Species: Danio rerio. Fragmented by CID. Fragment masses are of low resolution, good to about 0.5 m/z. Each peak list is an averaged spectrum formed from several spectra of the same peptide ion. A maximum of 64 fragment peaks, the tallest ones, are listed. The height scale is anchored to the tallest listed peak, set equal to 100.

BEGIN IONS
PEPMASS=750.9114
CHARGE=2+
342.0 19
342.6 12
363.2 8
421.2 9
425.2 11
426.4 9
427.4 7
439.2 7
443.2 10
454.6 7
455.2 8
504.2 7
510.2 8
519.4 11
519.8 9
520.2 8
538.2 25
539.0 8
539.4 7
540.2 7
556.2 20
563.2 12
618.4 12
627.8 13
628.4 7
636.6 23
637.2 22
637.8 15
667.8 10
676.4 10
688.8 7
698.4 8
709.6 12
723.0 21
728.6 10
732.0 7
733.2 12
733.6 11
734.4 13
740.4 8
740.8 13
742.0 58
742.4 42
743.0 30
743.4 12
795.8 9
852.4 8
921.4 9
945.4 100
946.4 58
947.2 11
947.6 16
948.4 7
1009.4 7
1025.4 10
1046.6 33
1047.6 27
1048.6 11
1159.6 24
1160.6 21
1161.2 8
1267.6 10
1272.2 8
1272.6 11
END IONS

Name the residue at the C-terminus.
K = lysine.

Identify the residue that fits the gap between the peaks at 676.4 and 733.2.
gap=56.8; residue=glycine (G); residue mass=57.0

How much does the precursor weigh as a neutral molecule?
It comes to 1499.808 Da, via (m/z − 1.00728) × 2.

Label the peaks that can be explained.
m/z 363.2: y3
m/z 563.2: y5
m/z 676.4: y6
m/z 733.2: y7
m/z 945.4: y9
m/z 1046.6: y10
m/z 1159.6: y11
m/z 1272.6: y12
m/z 342.0: b3
m/z 455.2: b4
m/z 556.2: b5
m/z 1025.4: b10
m/z 1267.6: b12
m/z 538.2: b5-H2O
m/z 742.0: prec-H2O++
m/z 946.4: y9 isotope
m/z 1047.6: y10 isotope
m/z 1160.6: y11 isotope

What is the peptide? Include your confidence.
VEILTPDGISLESK
P(correct): 0.99

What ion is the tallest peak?
The ion at m/z 945.4 is y9, corresponding to the last 9 residues (PDGISLESK), charge 1+.

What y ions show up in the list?
y3, y5, y6, y7, y9, y10, y11 and y12.